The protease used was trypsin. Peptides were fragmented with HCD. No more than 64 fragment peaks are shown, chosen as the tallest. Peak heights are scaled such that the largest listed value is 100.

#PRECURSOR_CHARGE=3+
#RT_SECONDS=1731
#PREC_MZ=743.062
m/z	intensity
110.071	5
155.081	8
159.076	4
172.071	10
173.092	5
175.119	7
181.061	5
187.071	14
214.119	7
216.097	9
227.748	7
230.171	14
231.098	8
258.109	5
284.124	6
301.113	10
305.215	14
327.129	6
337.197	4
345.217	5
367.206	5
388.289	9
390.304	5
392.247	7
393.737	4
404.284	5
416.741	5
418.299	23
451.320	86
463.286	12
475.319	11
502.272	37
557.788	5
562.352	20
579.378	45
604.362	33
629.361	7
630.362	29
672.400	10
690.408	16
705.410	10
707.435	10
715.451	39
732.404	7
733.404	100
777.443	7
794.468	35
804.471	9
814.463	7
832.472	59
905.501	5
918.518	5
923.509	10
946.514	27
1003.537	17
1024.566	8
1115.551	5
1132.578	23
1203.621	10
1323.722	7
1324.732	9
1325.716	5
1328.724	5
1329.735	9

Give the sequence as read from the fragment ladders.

Neutral mass 2226.164 Da (precursor m/z 743.062, 3+).

y series, C-terminal end first, starting from the mass of water plus a proton (19.018):
y1 451.320: +432.302 = K(+304.21)
y2 579.378: +128.058 = Q
y3 707.435: +128.057 = Q
y4 794.468: +87.033 = S
y5 923.509: +129.041 = E
y6 1024.566: +101.057 = T
From the final y ion to the full peptide (MH+): 1202.61 = residues left unassigned

b ladder, read from the N-terminal end, beginning with a proton (1.007):
b1 418.299: +417.292 = L/I with the terminal +304.21
b2 475.319: +57.020 = G
b3 604.362: +129.043 = E
b4 733.404: +129.042 = E
b5 832.472: +99.068 = V
b6 946.514: +114.042 = N
b7 1003.537: +57.023 = G
b8 1132.578: +129.041 = E
b9 1203.621: +71.043 = A

The spectrum is assigned to [+304.2071]-LGEEVNGEATESQQK[+304.2071], calculated mass 2226.163 Da. The ladders do not distinguish L from I.

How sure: confident
Marked peaks: b4 (733.404), y1 (451.320), b5 (832.472), y2 (579.378), y4 (794.468), b3 (604.362), b6 (946.514), b8 (1132.578), b1 (418.299), y2-NH3 (562.352), b7 (1003.537), y3-NH3 (690.408), whole tag (305.215), int GE (187.071), b2 (475.319), b9 (1203.621), int NGE (301.113), int NG (172.071), y5 (923.509), a4 (705.410), y3 (707.435), int SQ (216.097), int AT-H2O (155.081), y6 (1024.566), int TE (231.098), y4-NH3 (777.443), b5-H2O (814.463), int VN (214.119), int AT (173.092), a6 (918.518), int GEA (258.109), b8-NH3 (1115.551), y5-H2O (905.501), a1 (390.304), int GE-CO (159.076)